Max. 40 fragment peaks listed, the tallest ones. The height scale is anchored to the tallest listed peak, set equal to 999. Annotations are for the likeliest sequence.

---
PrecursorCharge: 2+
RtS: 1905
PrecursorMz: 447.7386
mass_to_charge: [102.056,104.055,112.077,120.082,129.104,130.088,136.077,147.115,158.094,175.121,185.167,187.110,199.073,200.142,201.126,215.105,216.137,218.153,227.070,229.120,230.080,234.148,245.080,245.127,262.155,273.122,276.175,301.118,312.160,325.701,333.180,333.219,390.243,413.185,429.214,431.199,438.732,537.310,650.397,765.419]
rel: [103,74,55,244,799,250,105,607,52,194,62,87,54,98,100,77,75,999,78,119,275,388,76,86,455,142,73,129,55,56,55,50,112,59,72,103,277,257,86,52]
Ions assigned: 147.115 (y_1 +K), 390.243 (y_3 +KD), 537.310 (y_4 +F), 650.397 (y_5 +I), 325.701 (y_5++), 765.419 (y_6 +D), 245.080 (b_2 +ED), 129.104 (y_1-H2O), 130.088 (y_1-NH3), 227.070 (b_2-H2O), 102.056 (a_1), 438.732 (p-H2O++), 120.082 (Imm-F)
Candidate sequences:
1. EDIFKDK 98%
Theoretical neutral mass: 893.4494 Da; Mass error: +14.7 ppm; Matched intensity: 42%; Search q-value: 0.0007; Order taken from the database: K5-D6

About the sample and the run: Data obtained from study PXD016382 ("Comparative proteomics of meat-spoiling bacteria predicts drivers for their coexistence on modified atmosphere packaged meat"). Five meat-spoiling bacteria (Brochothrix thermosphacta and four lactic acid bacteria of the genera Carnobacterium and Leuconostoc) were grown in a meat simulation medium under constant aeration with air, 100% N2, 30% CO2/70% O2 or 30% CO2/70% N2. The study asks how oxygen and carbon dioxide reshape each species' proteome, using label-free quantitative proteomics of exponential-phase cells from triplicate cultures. Sample conditions: material: bacterial cells; medium: meat simulation medium; time: exponential growth phase. The proteins underwent trypsin digestion. Setup: Q Exactive HF-X, HCD.